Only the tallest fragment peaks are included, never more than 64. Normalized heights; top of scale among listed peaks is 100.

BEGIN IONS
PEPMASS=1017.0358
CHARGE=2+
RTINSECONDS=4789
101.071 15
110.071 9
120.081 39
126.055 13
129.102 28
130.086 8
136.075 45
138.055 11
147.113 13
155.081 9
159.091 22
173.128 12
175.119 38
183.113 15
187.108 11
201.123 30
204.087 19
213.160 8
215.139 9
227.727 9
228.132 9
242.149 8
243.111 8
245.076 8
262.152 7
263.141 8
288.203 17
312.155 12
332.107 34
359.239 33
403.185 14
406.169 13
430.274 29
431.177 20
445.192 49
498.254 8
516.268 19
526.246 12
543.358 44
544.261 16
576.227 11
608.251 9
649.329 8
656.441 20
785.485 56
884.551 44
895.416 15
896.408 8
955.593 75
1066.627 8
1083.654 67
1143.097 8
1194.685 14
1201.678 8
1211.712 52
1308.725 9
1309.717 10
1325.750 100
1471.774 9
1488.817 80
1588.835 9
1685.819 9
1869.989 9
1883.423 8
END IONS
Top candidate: LSEDVYNQQAVEILAALR at M+1 (prob. 99%)
Modified residues: none
Formula: C89H146N24O30
Monoisotopic mass: 2031.0637 Da
Backbone bonds with an ion: 15 of 17
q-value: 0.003
Residues whose order the peaks leave open: L1-S2, E3-D4
Peaks accounted for: 1325.750 is y(12) | 1488.817 is y(13) | 955.593 is y(9) | 1083.654 is y(10) | 785.485 is y(7) | 1211.712 is y(11) | 445.192 is b(4) | 136.075 is imm. Y | 543.358 is y(5) | 884.551 is y(8) | 175.119 is y(1) | 332.107 is int. SED | 359.239 is y(3) | 201.123 is b(2) | 430.274 is y(4) | 656.441 is y(6) | 431.177 is int. SEDV | 516.268 is a(5) | 288.203 is y(2) | 544.261 is b(5) | 101.071 is imm. Q | 183.113 is b(2)-H2O | 1194.685 is y(11)-NH3 | 406.169 is int. YNQ | 312.155 is b(3)-H2O | 173.128 is a(2) | 526.246 is b(5)-H2O | 1471.774 is y(13)-NH3 | 1308.725 is y(12)-NH3 | 1066.627 is y(10)-NH3 | 245.076 is int. ED

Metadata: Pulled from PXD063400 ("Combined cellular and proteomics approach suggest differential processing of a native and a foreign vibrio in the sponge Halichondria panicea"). The study compares how cells of the sponge Halichondria panicea respond to a native Vibrio isolate (Hal 281, from the sponge) and a foreign Vibrio isolate (NJ 1, from Nematostella vectensis). Whole sponges were incubated with either isolate or without added bacteria (seawater control) for 30 or 60 min, with 4 individuals per group. Dissociated sponge cell fractions were then analysed by label-free proteomics. Digestion was done with trypsin. Fragment spectra were generated by HCD and measured on Q Exactive Plus.